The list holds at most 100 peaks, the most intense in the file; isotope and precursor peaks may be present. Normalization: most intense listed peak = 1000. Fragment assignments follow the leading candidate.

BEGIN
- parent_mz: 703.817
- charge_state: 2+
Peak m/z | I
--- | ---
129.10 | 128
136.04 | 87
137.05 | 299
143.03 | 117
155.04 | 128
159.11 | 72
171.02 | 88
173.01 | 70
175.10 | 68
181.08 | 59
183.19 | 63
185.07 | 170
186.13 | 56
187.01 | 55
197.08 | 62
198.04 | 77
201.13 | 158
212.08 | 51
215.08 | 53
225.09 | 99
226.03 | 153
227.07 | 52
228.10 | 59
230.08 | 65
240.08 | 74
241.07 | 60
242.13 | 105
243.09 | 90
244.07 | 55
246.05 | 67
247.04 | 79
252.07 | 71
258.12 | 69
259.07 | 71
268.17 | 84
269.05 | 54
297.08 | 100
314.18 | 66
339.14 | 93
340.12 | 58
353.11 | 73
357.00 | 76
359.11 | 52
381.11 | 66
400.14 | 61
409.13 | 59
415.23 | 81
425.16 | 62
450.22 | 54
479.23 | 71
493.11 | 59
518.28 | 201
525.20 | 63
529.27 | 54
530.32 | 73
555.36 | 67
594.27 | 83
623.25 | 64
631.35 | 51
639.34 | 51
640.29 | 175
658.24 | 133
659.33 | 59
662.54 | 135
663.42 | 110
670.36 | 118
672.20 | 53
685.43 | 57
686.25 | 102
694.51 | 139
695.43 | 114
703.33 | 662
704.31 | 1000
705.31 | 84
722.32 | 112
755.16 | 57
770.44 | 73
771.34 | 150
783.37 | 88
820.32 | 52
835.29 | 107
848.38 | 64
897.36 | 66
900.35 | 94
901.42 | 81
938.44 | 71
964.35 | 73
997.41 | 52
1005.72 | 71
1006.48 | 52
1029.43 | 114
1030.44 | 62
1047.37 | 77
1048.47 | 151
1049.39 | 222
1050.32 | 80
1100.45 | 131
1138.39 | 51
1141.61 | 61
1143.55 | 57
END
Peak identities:
* 185.07 = y1 +R[+10.0083]
* 479.23 = y3 +FM[+15.9949]
* 594.27 = y4 +D
* 722.32 = y5 +Q
* 835.29 = y6 +L
* 964.35 = y7 +E
* 314.18 = b3 +QNA
* 685.43 = b6 +EEL
* 225.09 = b2-H2O
* 226.03 = b2-NH3
* 297.08 = b3-NH3
* 425.16 = b4-H2O
* 215.08 = a2
* 415.23 = a4
* 694.51 = prec-H2O 2+
Peptide: QNAEELQDFM[+15.9949]R[+10.0083]
ID confidence: 99%
Monoisotopic mass: 1405.6171 Da | Intensity explained: 14% | Protein: RNA polymerase II-associated protein 3 (RPAP3, Q9H6T3) | Position in protein: 16-26 | Precursor neutral mass: 1405.619 Da

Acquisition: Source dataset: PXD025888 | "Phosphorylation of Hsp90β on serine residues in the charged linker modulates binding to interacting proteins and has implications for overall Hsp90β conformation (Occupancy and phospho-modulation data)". This one is from Homo sapiens. The instrument in this experiment was Orbitrap Fusion. Fragment masses are of low resolution, good to about 0.5 m/z.